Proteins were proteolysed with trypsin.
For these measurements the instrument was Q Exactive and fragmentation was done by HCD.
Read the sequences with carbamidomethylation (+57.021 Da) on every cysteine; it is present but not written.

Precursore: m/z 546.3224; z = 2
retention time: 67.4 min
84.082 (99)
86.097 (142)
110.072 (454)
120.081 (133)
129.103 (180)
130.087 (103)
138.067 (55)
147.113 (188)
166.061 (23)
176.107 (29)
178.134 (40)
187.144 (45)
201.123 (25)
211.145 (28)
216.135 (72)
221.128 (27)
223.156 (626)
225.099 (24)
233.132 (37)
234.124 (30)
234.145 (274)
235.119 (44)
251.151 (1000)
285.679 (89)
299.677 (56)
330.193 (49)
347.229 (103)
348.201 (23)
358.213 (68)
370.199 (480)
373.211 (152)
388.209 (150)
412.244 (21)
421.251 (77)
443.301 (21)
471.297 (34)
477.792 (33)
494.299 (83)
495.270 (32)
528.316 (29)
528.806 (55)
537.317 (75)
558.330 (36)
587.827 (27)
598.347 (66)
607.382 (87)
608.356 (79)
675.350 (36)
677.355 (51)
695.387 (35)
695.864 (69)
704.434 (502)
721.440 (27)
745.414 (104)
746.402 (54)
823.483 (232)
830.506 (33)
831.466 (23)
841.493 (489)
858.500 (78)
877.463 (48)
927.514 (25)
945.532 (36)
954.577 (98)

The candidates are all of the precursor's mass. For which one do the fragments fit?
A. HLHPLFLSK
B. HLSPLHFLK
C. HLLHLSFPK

Final answer: A, HLHPLFLSK. b and y ions matched to peaks: 18 for A, 7 for B and 7 for C.

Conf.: 99%
Annotation: 84.082 -> imm. K-17; 86.097 -> imm. L/I; 110.072 -> imm. H; 120.081 -> imm. F; 129.103 -> y1-18; 130.087 -> y1-17; 147.113 -> y1; 201.123 -> internal LS; 211.145 -> internal PL; 216.135 -> y2-18; 223.156 -> a2; 234.145 -> y2; 235.119 -> internal HP; 251.151 -> b2; 299.677 -> b5^2; 347.229 -> y3; 348.201 -> internal LHP; 358.213 -> internal PLF; 370.199 -> b3-18; 373.211 -> b6^2; 388.209 -> b3; 412.244 -> y7-18^2; 421.251 -> y7^2; 471.297 -> internal PLFL; 477.792 -> y8^2; 494.299 -> y4; 495.270 -> internal HPLF; 537.317 -> precursor-18^2; 558.330 -> internal PLFLS; 598.347 -> b5; 607.382 -> y5; 704.434 -> y6; 745.414 -> b6; 823.483 -> y7-18; 830.506 -> a7; 841.493 -> y7; 858.500 -> b7; 927.514 -> b8-18; 945.532 -> b8; 954.577 -> y8